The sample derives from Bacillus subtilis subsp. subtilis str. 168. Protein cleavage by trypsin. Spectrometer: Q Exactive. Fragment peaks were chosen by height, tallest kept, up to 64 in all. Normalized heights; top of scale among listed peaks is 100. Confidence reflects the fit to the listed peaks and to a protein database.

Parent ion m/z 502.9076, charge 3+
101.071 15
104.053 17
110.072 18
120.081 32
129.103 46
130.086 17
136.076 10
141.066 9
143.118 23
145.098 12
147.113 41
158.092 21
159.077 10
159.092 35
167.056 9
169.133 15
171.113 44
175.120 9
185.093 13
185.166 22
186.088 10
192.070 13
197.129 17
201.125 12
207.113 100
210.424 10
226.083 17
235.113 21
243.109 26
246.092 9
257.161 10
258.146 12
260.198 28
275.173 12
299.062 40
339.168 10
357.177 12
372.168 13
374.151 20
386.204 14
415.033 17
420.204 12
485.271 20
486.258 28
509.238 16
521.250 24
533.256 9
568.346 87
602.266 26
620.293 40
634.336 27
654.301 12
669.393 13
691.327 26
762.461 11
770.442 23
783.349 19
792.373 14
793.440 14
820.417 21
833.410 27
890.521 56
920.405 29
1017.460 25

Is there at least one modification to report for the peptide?
Nope.

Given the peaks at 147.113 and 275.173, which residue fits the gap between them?
Gap of 128.060 observed, consistent with residue mass 128.059 for glutamine (Q).

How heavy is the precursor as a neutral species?
By the relation M = (m/z − 1.00728) × 3, M is 1505.701 Da.

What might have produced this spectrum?
MNQIDITASEEQK - 99%

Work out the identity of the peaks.
129.103,y1-H2O
147.113,y1
620.293,y5
602.266,b5
691.327,y6
374.151,b3
130.086,y1-NH3
104.053,M immonium
101.071,Q immonium
386.204,y3-H2O
792.373,y7
258.146,y2-NH3
275.173,y2
257.161,y2-H2O
246.092,b2
533.256,y4

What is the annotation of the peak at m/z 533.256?
m/z 533.256 = y4; the last 4 residues (EEQK), charge 1+.

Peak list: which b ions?
b2, b3 and b5.

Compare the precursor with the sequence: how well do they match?
Theoretical m/z 502.9083; mass error -1.5 ppm.